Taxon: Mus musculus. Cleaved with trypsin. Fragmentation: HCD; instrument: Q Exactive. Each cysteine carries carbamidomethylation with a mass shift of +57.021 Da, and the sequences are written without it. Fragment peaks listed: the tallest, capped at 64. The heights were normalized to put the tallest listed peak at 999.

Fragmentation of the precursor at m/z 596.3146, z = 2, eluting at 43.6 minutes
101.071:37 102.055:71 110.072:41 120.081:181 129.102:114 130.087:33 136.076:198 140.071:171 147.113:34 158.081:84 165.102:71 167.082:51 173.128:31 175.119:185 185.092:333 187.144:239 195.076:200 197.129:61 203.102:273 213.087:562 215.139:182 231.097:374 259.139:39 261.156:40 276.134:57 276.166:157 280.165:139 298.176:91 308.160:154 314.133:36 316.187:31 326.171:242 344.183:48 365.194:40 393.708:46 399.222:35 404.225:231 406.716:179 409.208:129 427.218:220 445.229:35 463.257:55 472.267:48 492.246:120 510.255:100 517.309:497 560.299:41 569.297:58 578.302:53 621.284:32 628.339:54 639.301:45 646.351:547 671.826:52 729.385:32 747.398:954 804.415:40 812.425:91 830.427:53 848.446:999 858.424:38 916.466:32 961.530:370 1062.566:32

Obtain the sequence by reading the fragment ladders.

The precursor ion (m/z 596.3146, charge 2+) has a neutral mass of 1190.615 Da.

y series, reading in from the C-terminus, initial value water plus a proton (19.018):
y1 175.119: +156.101 = R
y2 276.166: +101.047 = T
y3 404.225: +128.059 = Q
y4 517.309: +113.084 = L/I
y5 646.351: +129.042 = E
y6 747.398: +101.047 = T
y7 848.446: +101.048 = T
y8 961.530: +113.084 = L/I
Last y -> MH+ (whole peptide): 230.09 = possibly E + T, or M + V

In the b series, reading runs from the N-terminus and begins at a proton (1.007):
b2 231.097: +230.090 = possibly E + T, or M + V
b3 344.183: +113.086 = L/I
b4 445.229: +101.046 = T
b(n) 916.466: +471.237 = a gap of unknown composition
MH+ less water exceeds the last b ion by 257.15, corresponding to possibly E + K, or R + T

Reading, N- to C-terminus: [230.090 Da]LTTELQTR (unresolved stretches are given as masses). L = Leu or Ile.

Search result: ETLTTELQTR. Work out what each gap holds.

230.090 Da is ET, whose residues add up to 230.090.
Total: 1190.614 Da calculated, 1190.615 Da from the precursor.

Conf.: 0.99
Peak assignments:
imm. Q 101.071
a1 102.055
y1 175.119
internal-TL-CO 187.144
internal-TL-H2O 197.129
a2 203.102
b2-H2O 213.087
internal-TL 215.139
b2 231.097
y2-NH3 259.139
y2 276.166
a3 316.187
b3-H2O 326.171
b3 344.183
y6-H2O++ 365.194
y3 404.225
b4-H2O 427.218
b4 445.229
y8-H2O++ 472.267
y4 517.309
y5-H2O 628.339
y5 646.351
y6-H2O 729.385
y6 747.398
y7 848.446
b8 916.466
y8 961.530